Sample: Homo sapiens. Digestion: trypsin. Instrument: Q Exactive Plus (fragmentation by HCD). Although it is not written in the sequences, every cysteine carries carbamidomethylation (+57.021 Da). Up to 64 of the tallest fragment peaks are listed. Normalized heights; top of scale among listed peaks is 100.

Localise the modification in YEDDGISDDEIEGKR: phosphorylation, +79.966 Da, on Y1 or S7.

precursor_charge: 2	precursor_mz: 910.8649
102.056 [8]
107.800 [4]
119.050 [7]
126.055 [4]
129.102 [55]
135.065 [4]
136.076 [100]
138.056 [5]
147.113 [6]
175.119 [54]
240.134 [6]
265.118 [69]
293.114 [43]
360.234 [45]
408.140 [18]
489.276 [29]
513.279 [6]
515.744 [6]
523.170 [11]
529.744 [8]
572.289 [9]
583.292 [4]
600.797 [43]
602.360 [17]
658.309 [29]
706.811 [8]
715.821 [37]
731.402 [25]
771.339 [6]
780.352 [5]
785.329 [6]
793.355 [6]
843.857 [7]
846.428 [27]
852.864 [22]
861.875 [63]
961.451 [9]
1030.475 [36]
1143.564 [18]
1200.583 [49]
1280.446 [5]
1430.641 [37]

S7 accounts for b2 at 293.114, b3 at 408.140 and b4 at 523.170, which Y1 cannot do. The modified residue is S7: YEDDGIS[+79.9663]DDEIEGKR.

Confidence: very high, 99%
Fragment ions: 175.119 y1 | 360.234 y3 | 489.276 y4 | 602.360 y5 | 731.402 y6 | 846.428 y7 | 961.451 y8 | 293.114 b2 | 408.140 b3 | 523.170 b4 | 1030.475 y9-H3PO4 | 515.744 y9-H3PO4^2 | 1143.564 y10-H3PO4 | 572.289 y10-H3PO4^2 | 1200.583 y11-H3PO4 | 600.797 y11-H3PO4^2 | 658.309 y12-H3PO4^2 | 1430.641 y13-H3PO4 | 715.821 y13-H3PO4^2 | 780.352 y14-H3PO4^2 | 265.118 a2 | 861.875 precursor-H3PO4^2 | 102.056 immonium E | 136.076 immonium Y